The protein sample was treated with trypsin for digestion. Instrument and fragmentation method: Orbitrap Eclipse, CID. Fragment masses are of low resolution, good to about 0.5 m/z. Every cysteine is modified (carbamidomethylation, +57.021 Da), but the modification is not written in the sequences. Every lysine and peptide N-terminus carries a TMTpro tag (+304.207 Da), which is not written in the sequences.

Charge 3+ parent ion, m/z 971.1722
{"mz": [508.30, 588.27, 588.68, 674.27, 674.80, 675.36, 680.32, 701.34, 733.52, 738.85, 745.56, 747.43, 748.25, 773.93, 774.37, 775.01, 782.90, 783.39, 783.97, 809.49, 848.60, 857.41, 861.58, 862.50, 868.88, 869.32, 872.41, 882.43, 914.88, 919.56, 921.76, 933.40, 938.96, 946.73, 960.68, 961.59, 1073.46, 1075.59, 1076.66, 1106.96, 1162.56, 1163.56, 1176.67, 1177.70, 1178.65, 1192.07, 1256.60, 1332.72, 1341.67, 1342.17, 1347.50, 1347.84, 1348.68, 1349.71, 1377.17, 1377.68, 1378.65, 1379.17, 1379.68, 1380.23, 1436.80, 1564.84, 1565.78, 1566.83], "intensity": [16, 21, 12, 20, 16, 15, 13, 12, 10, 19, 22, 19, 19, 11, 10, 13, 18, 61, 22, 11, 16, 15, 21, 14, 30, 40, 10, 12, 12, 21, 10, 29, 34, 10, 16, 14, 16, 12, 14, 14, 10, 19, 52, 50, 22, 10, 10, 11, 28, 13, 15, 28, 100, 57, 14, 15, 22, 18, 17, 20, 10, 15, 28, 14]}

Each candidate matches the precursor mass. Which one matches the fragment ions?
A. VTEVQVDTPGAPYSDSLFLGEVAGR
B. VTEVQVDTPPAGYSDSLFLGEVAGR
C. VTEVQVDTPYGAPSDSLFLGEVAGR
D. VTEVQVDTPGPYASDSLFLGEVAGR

The peptide is VTEVQVDTPYGAPSDSLFLGEVAGR (C).

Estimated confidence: firm, 99%
Ions assigned:
y6: 588.27
y13^2: 674.27
y7: 701.34
b4: 733.52
b12-H2O^2: 773.93
b12^2: 783.39
y8: 848.60
b5: 861.58
b5 iso1: 862.50
y17^2: 868.88
b6: 960.68
b7: 1075.59
b19^2: 1162.56
y11: 1163.56
b8: 1176.67
b9-NH3: 1256.60
y13: 1347.84
b10: 1436.80
b12: 1564.84